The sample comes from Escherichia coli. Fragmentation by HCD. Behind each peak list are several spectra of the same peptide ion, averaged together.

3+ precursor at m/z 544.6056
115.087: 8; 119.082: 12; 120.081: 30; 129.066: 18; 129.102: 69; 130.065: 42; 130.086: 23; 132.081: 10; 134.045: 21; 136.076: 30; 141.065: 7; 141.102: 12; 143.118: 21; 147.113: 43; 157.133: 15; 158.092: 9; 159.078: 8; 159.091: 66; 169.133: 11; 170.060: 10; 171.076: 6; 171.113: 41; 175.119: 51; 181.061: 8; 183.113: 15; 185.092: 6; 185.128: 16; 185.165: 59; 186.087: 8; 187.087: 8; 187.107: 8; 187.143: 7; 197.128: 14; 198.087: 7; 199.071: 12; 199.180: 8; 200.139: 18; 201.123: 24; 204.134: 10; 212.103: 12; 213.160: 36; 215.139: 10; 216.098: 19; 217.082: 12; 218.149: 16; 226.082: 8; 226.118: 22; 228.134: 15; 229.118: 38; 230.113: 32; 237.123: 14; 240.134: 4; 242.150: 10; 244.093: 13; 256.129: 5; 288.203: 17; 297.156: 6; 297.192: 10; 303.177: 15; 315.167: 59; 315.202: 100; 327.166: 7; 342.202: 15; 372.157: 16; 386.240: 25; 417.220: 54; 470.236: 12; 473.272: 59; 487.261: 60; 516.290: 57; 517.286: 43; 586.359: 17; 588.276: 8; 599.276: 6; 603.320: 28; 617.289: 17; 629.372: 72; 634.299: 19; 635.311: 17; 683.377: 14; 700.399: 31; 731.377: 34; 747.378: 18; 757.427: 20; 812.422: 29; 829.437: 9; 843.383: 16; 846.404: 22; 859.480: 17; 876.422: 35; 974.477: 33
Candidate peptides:
* TNKGSEWENLSAPAK, confident, 99%
Modifications: none
Molecular formula: C70H110N20O25
Monoisotopic mass: 1630.7951 Da
Explained intensity: 35%
Backbone bonds with an ion: 10 of 14
Organism: Escherichia coli
Residues whose order the peaks leave open: T1-N2, K3-E6
Assignments:
  147.113 y1
  218.149 y2
  315.202 y3
  386.240 y4
  473.272 y5
  586.359 y6
  700.399 y7
  829.437 y8
  216.098 b2
  617.289 b6
  129.102 y1-H2O
  130.086 y1-NH3
  200.139 y2-H2O
  201.123 y2-NH3
  297.192 y3-H2O
  228.134 y5-H2O(2+)
  683.377 y7-NH3
  812.422 y8-NH3
  198.087 b2-H2O
  199.071 b2-NH3
  327.166 b3-NH3
  470.236 b5-H2O
  599.276 b6-H2O
  240.134 internal APA
  256.129 internal SAP
  297.156 internal NLS-H2O
  315.167 internal NLS
  159.091 imm W